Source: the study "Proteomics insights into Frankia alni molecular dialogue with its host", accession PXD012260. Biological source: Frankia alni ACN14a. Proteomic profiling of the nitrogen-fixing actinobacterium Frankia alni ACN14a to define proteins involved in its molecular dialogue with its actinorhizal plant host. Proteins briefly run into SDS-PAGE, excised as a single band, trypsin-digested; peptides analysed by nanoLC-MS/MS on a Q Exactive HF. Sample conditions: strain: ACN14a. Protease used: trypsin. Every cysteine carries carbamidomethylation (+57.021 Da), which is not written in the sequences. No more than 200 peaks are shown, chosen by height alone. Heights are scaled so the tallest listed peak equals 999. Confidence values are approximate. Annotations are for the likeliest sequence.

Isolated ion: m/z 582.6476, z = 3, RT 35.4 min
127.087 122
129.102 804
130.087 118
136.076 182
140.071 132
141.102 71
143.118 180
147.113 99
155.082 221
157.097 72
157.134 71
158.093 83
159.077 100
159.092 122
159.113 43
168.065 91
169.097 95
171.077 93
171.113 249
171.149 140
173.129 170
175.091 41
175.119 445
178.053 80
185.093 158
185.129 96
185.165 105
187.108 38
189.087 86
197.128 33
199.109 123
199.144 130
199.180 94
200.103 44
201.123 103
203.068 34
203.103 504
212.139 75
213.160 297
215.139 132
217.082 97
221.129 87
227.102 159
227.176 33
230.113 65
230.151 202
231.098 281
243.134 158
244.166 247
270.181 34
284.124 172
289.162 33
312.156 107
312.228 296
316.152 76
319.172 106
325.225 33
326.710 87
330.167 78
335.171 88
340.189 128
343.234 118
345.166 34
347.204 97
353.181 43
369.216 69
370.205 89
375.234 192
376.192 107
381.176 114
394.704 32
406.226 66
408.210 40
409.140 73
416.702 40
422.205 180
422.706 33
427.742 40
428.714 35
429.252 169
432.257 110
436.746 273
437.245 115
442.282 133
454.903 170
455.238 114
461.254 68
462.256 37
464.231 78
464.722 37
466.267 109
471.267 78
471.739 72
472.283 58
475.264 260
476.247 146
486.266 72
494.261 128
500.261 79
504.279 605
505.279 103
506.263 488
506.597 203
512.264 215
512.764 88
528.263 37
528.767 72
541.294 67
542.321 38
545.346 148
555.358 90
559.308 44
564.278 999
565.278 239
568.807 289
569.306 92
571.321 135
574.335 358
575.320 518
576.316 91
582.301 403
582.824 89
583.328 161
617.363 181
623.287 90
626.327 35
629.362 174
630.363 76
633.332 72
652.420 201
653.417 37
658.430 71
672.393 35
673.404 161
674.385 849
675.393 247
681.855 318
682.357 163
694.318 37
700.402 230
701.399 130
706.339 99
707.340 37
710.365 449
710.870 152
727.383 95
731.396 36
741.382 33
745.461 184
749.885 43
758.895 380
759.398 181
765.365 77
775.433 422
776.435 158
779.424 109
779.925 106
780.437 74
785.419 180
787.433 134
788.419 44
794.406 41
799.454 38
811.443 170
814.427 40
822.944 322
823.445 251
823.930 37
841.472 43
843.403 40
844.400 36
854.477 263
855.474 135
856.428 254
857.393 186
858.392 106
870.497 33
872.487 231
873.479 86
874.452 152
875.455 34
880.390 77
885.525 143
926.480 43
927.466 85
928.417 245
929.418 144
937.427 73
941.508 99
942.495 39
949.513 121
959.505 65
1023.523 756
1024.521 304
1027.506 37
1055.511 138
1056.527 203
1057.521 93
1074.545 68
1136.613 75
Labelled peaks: 158.093 y1-NH3; 175.119 y1; 212.139 b2-H2O; 230.151 b2; 312.156 LES-H2O internal; 316.152 SID internal; 325.225 b3-H2O; 330.167 LES internal; 343.234 b3; 369.216 PTGI internal; 375.234 y3; 427.742 y8-H2O++; 436.746 y8++; 437.245 y8++ iso1; 472.283 b4; 486.266 y4-H2O; 504.279 y4; 505.279 y4 iso1; 528.263 b10-NH3++; 528.767 y10-H2O++; 541.294 b5-H2O; 559.308 b5; 617.363 y5; 672.393 b6; 674.385 y6; 675.393 y6 iso1; 749.885 y14-H2O++; 758.895 y14++; 759.398 y14++ iso1; 775.433 y7; 776.435 y7 iso1; 814.427 y15-NH3++; 822.944 y15++; 823.445 y15++ iso1; 854.477 y8-H2O; 855.474 y8-H2O iso1; 872.487 y8; 874.452 b8; 875.455 b8 iso1; 941.508 y9-H2O; 942.495 y9-NH3; 1056.527 y10-H2O; 1057.521 y10-H2O iso1; 1074.545 y10
Putative peptide: TKLESIDSPTGIETVR - 0.99
Mods: none
Molecular formula: C74H128N20O28
Precursor error: +0.2 ppm
Intensity explained: 25%
Bond coverage: 13 of 15
Protein's organism: Frankia alni
Looks chimeric with: TEPGPELPDHVVEATR (3+), giving 231.098 b2; 347.204 y3; 476.247 y4; 575.320 y5; 811.443 y7; 1023.523 y9; 1136.613 y10